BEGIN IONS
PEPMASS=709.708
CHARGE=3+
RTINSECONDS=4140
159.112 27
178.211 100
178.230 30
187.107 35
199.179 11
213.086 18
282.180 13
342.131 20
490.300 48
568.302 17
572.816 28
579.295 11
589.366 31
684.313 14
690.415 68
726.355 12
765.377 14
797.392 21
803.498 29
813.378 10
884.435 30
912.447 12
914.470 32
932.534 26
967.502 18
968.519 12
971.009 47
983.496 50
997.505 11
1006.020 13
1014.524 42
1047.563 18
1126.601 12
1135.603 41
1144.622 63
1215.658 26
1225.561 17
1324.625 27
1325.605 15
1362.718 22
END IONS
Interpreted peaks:
- 490.300: y3
- 589.366: y4
- 690.415: y5
- 803.498: y6
- 932.534: y7
- 1047.563: y8
- 1144.622: y9
- 572.816: y9(2+)
- 1215.658: y10
- 1362.718: y11
- 914.470: y15(2+)
- 971.009: y16(2+)
- 1014.524: y17(2+)
- 187.107: b2
- 765.377: b7
- 912.447: b8
- 983.496: b9
- 1324.625: b12
- 1126.601: y9-18
- 1006.020: y17-17(2+)
- 282.180: b3-18
- 159.112: a2
- 213.086: int(PD)
- 342.131: int(PDE)
Likeliest peptide: VSLDVNHFAPDELTVK[GG]TK [high, 99%]
Intensity explained: 66%
Bond coverage: 12 of 17
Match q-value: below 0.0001
Species: Homo sapiens

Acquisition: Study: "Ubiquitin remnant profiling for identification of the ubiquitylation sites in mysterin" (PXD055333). The biological source of the sample is Homo sapiens. Sample details: strain: HEK293T; material: cells; genotype: mysterin RING finger and ATPase mutant (H4014N/K2426A/K2775A) overexpression; extract: K-ε-GG ubiquitin remnant peptide enrichment. The proteins underwent trypsin digestion. These are HCD spectra acquired on Orbitrap Fusion Lumos.